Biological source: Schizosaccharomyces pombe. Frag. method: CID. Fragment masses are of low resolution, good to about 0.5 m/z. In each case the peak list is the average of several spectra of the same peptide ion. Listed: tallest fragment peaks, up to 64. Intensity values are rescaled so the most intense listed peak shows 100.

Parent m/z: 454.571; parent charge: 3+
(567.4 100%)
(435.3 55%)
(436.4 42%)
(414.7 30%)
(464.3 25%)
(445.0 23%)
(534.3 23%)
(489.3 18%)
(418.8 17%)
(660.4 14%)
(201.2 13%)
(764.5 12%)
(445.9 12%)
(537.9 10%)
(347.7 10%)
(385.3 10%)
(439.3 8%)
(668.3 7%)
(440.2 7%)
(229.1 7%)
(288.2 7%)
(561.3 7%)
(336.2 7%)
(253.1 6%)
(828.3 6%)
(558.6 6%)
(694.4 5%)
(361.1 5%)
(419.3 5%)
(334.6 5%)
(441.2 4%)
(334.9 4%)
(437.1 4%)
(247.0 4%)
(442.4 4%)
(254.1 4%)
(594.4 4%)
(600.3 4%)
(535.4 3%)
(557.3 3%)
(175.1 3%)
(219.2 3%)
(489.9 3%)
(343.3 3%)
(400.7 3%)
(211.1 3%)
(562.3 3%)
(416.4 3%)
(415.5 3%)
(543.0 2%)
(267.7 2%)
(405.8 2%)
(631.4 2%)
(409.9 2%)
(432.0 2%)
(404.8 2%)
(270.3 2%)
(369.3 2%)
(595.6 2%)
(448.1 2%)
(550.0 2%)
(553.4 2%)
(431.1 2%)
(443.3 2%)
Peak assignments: 175.1 (y1), 288.2 (y2), 435.3 (y3), 534.3 (y4), 694.4 (y5), 347.7 (y5++), 489.3 (y8++), 567.4 (y9++), 229.1 (b2), 385.3 (b3), 668.3 (b6), 828.3 (b7), 414.7 (b7++), 537.9 (b9++), 594.4 (b10++), 211.1 (b2-H2O), 201.2 (a2), 464.3 (b8++ or b4-H2O), 535.4 (y4 13C)
Proposed sequence: DIRPGEC(+57.02)VFIR
Confidence in the match: 0.99
Modified residues: carbamidomethylation on C7; Formula: C59H96N18O17S; Bond coverage: 7 of 10; Source protein: Amidophosphoribosyltransferase (ade4, P41390); Taxon: Schizosaccharomyces pombe